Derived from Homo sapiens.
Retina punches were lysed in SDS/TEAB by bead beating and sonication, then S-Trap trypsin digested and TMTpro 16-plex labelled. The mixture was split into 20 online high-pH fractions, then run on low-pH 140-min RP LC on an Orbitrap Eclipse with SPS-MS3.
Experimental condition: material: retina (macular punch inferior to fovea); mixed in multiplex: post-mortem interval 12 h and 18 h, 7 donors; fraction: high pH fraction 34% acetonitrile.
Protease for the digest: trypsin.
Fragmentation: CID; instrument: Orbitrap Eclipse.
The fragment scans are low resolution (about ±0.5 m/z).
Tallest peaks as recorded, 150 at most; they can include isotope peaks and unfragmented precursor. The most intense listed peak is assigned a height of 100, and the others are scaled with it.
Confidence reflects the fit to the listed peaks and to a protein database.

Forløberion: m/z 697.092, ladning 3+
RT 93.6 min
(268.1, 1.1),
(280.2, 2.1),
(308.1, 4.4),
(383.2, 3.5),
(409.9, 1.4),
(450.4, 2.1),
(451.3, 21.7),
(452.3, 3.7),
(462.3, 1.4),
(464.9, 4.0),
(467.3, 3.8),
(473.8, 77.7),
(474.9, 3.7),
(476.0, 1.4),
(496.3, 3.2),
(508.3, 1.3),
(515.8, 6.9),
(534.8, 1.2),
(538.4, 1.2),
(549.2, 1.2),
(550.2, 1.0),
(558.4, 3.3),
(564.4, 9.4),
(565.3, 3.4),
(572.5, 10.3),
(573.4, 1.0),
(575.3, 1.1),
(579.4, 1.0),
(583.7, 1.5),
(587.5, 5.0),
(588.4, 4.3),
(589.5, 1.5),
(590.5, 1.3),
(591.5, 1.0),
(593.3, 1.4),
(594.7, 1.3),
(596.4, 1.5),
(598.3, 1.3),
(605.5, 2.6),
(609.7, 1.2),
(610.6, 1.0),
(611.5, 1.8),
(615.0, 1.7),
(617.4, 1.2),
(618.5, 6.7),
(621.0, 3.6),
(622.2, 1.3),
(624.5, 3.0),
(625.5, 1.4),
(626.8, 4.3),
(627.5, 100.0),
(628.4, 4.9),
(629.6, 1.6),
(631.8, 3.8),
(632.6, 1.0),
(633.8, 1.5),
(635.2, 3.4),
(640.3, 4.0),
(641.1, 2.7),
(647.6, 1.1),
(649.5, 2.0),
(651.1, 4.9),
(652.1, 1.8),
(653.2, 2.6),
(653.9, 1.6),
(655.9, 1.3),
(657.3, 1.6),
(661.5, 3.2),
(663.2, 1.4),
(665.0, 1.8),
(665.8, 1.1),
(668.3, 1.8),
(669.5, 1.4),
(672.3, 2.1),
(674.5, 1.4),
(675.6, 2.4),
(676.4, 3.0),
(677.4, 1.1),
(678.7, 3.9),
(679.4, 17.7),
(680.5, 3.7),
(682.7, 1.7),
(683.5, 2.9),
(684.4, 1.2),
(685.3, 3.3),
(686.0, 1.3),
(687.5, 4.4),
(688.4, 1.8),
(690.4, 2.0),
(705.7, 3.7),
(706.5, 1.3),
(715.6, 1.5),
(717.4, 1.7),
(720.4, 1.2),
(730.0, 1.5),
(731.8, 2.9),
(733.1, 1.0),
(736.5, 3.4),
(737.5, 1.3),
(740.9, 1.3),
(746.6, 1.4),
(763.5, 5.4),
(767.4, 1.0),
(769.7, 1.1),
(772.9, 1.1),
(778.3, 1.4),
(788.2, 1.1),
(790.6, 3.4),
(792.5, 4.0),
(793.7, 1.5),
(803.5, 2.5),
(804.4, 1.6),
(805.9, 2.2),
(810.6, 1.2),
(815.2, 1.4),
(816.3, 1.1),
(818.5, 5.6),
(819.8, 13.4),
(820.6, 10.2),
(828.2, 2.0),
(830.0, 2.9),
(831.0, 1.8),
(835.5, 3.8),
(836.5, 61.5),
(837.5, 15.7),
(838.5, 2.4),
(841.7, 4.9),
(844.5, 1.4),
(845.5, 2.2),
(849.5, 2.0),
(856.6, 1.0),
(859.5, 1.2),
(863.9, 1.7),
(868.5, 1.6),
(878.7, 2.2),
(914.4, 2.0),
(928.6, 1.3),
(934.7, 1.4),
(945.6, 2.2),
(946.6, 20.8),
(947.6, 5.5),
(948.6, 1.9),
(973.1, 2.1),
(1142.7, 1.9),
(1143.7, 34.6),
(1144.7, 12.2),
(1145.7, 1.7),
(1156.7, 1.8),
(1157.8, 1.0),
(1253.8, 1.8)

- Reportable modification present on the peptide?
  Yes, modified as follows: a TMTpro tag on the N-terminus and a TMTpro tag on K14.

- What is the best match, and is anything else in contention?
  (tmtpro)-TLVSMPPLPGLDLK(tmtpro), probability 0.99

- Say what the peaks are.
  y1	451.3
y1 isotope	452.3
y6^2+	473.8
b7^2+	515.8
y2	564.4
y2 isotope	565.3
b8^2+	572.5
b9^2+	621.0
y9^2+	627.5
y3	679.4
y3 isotope	680.5
y11^2+	736.5
b12^2+	763.5
y4	792.5
y4 isotope	793.7
b5-H2O	818.5
b13^2+	819.8
b5	836.5
b5 isotope	837.5
y6	946.6
y6 isotope	947.6
b8	1143.7
b8 isotope	1144.7